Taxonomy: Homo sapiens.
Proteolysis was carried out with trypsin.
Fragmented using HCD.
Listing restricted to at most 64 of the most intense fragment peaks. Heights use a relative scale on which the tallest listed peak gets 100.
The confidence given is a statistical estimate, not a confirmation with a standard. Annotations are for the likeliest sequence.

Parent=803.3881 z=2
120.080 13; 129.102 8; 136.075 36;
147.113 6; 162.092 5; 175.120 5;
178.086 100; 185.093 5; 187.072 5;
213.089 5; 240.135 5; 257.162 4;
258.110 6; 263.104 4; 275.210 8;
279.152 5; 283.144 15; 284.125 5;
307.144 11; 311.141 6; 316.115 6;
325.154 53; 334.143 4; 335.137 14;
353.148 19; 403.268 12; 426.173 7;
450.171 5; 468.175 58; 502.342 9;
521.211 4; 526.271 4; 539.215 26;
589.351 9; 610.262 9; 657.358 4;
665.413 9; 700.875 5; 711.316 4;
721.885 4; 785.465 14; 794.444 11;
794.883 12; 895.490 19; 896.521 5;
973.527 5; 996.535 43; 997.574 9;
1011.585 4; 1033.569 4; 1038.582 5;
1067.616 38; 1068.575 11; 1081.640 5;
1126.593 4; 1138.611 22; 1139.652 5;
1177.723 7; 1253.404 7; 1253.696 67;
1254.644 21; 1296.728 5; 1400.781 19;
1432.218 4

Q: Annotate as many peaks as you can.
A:
y1: 147.113
y2: 275.210
y3: 403.268
y4: 502.342
y6: 794.444
y7: 895.490
y8: 996.535
y10: 1138.611
b2: 353.148
b3: 468.175
b4: 539.215
b5: 610.262
y1-H2O: 129.102
b2-H2O: 335.137
b3-H2O: 450.171
b4-H2O: 521.211
a1: 178.086
a2: 325.154
precursor-NH3++: 794.883
int. DA: 187.072
int. QK: 257.162
int. DAA: 258.110
int. FD: 263.104
int. FDA: 334.143
F immonium: 120.080
Y immonium: 136.075

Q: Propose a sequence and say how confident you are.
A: [Acetyl]-YFDAATTEYVQKK
Match confidence: confident

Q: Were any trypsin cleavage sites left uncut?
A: Number missed: 1, directly after K12.